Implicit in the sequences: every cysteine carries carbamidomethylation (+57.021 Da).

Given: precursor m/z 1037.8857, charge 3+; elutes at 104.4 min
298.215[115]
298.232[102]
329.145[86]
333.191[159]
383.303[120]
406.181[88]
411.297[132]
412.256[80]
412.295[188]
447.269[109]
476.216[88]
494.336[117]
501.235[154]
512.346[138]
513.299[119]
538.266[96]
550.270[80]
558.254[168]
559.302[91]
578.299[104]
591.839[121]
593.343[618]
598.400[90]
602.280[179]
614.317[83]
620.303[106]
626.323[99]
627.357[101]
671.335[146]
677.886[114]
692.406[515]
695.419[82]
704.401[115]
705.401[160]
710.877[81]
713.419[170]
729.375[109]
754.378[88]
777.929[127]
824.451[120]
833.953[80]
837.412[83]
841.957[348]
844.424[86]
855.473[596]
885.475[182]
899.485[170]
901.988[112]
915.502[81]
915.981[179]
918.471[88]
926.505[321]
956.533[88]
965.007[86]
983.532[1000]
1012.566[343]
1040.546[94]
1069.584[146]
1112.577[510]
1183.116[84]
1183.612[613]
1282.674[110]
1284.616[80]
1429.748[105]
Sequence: VALITGGSDGIGLATAQR[Deamidated]FVAEGAYVFITGR
Conf.: 80%
Observed mass: 3110.635 Da
Ion assignments: 298.22: internal ALI, 329.15: internal AEGA, 333.19: y3, 593.34: y5, 692.41: y6, 841.96: b18^2, 855.47: y7, 915.50: b19^2, 926.51: y8, 965.01: b20^2, 983.53: y9, 1112.58: y10, 1183.61: y11, 1282.67: y12, 1429.75: y13

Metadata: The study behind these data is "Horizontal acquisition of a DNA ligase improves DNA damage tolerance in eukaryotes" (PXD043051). Sample species: Adineta vaga. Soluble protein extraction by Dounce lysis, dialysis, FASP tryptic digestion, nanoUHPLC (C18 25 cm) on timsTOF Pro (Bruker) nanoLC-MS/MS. The digestion used trypsin. For these measurements the instrument was timsTOF Pro.